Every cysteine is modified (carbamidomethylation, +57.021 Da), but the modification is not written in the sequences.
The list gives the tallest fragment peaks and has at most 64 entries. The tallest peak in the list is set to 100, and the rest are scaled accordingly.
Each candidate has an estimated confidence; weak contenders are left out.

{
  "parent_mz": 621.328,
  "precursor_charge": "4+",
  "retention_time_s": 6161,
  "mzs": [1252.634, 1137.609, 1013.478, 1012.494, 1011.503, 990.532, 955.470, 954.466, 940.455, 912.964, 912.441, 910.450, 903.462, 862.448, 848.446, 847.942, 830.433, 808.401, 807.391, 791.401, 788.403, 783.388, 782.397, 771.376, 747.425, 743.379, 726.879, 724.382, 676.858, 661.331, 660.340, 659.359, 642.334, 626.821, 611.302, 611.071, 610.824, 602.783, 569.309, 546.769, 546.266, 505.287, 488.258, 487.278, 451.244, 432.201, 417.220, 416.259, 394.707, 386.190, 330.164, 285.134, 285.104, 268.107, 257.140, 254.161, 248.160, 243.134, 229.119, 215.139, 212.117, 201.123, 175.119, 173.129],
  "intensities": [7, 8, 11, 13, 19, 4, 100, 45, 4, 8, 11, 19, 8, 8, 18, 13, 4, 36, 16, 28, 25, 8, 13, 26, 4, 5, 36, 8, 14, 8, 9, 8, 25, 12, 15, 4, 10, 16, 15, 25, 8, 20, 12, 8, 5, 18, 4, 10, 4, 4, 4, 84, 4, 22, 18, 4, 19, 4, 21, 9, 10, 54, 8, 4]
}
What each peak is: 248.16 y2, 330.16 int(ETV), 386.19 b6-NH3++, 394.71 b6++, 451.24 b7++, 569.31 y9++, 626.82 y10++, 642.33 b5-NH3, 659.36 b5, 726.88 y12++, 747.43 y6, 771.38 b6-NH3, 782.40 y13-H2O++, 788.40 b6, 791.40 y13++, 847.94 y14++, 848.45 y14++ M+1, 862.45 y7, 903.46 y15-H2O++, 1137.61 y9, 1252.63 y10
Top candidate: (carb)-RPYAKELETVDFKDKLEETK (favoured) / RPYAK(carb)ELETVDFKDKLEETK (outside chance)
Localization is not certain.
Source protein: Serpin B5 (SERPINB5, P36952); Taxon: Homo sapiens; Observed mass: 2481.283 Da

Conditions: Sampled organism(s): Homo sapiens. Experimental condition: strain: LoVo. The peptides result from digestion with trypsin. Ion dissociation was performed by HCD.